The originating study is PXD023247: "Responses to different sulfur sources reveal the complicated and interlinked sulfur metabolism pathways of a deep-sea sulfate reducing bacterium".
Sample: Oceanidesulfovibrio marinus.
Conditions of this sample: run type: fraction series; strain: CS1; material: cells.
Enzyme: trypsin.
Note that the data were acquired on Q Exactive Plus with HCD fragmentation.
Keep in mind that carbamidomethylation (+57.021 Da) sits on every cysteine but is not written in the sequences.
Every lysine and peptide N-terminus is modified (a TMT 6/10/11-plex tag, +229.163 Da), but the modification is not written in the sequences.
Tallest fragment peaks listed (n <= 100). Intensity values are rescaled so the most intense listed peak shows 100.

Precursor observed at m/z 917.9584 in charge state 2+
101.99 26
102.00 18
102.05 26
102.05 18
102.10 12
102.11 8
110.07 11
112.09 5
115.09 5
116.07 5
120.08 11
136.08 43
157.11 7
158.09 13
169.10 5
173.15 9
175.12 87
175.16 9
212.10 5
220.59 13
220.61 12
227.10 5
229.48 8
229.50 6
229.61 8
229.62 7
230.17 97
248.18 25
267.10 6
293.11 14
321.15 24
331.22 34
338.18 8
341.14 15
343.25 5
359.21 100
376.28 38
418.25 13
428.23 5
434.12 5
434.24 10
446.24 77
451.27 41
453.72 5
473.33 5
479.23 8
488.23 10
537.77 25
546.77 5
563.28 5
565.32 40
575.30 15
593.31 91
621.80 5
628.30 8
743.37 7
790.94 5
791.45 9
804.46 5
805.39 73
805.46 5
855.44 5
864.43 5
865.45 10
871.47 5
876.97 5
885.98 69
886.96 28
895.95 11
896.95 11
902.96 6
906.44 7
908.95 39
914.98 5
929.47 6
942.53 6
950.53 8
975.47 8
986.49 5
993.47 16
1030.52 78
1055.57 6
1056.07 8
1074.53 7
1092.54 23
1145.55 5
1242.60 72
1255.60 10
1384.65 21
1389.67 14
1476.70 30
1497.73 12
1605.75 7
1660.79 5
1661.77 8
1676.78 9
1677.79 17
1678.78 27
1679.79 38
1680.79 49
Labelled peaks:
| m/z | ion |
|---|---|
| 175.12 | y1 +R |
| 338.18 | y2 +Y |
| 451.27 | y3 +L |
| 743.37 | y5 +YE |
| 929.47 | y7 +SV |
| 1030.52 | y8 +T |
| 1145.55 | y9 +D |
| 1242.60 | y10 +P |
| 621.80 | y10++ |
| 1389.67 | y11 +F |
| 1476.70 | y12 +S |
| 359.21 | b1 +E |
| 446.24 | b2 +S |
| 593.31 | b3 +F |
| 805.39 | b5 +PD |
| 906.44 | b6 +T |
| 993.47 | b7 +S |
| 1092.54 | b8 +V |
| 1255.60 | b9 +Y |
| 1384.65 | b10 +E |
| 1497.73 | b11 +L |
| 1660.79 | b12 +Y |
| 157.11 | y1-H2O |
| 158.09 | y1-NH3 |
| 321.15 | y2-NH3 |
| 434.24 | y3-NH3 |
| 563.28 | y4-NH3 |
| 428.23 | b2-H2O |
| 575.30 | b3-H2O |
| 975.47 | b7-H2O |
| 1074.53 | b8-H2O |
| 331.22 | a1 |
| 418.25 | a2 |
| 565.32 | a3 |
| 908.95 | precursor-H2O++ |
| 293.11 | internal YE |
| 112.09 | Imm-R-NH3 |
| 120.08 | Imm-F |
| 136.08 | Imm-Y |
| 230.17 | whole tag |
First choice: ESFPDTSVYELYR (prob. 0.99)
PTMs: only the fixed ones | Calculated mass: 1833.8988 Da | Share of listed intensity explained: 61% | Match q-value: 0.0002 | Measured neutral mass: 1833.902 Da